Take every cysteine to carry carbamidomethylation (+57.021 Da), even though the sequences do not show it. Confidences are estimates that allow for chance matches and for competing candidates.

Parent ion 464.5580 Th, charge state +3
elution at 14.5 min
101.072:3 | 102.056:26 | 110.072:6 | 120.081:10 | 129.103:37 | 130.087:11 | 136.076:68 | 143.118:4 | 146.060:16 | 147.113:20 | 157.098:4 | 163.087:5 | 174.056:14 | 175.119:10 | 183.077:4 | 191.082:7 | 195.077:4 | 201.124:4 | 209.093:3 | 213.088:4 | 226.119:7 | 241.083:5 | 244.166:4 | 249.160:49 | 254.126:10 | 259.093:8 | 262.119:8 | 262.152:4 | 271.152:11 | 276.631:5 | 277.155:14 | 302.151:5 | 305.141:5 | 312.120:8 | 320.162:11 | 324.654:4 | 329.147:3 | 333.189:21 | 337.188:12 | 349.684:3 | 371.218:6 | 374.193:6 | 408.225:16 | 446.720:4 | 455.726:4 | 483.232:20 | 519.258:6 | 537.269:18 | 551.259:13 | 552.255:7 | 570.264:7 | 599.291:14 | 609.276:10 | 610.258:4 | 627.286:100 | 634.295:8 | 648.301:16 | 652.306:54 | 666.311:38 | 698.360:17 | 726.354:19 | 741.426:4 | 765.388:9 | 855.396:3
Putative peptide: NRPDSGVEEAW[+3.9949]K, probability 0.90
Formula: C58H90N18O22; Calculated monoisotopic mass: 1390.6477 Da; Precursor mass error: +3.2 ppm; Explained intensity: 55%; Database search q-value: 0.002; Protein: Periplakin (PPL, O60437); Residues: 883-894; Residues the ladder does not order: N1-R2, P3-D4
What each peak is: 627.286 b6 | 666.311 y5 | 129.103 y1-18 | 102.056 Imm-E | 147.113 y1 | 483.232 b4 | 726.354 b7 | 537.269 y4 | 698.360 a7 | 648.301 y5-18 | 408.225 y3 | 599.291 a6 | 337.188 y2 | 320.162 y2-17 | 130.087 y1-17 | 271.152 b2 | 609.276 b6-18 | 254.126 b2-17 | 259.093 internal-EE | 262.119 internal-AW[+3.9949] | 570.264 b5 | 552.255 b5-18 | 519.258 y4-18 | 276.631 b5-18(2+) | 241.083 internal-EE-18 | 305.141 b6-18(2+) | 213.088 internal-PD | 610.258 b6-17 | 157.098 internal-GV | 324.654 y5-18(2+) | 855.396 b8

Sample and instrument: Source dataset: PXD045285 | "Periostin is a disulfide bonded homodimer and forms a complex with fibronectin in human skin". The sample comes from Homo sapiens. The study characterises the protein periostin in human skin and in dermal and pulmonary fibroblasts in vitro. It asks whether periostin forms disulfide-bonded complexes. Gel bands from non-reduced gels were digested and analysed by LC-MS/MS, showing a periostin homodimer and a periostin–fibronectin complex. Experimental condition: material: skin; fraction: lower gel band. Proteins were digested with trypsin. Fragmentation: HCD; instrument: Orbitrap Eclipse.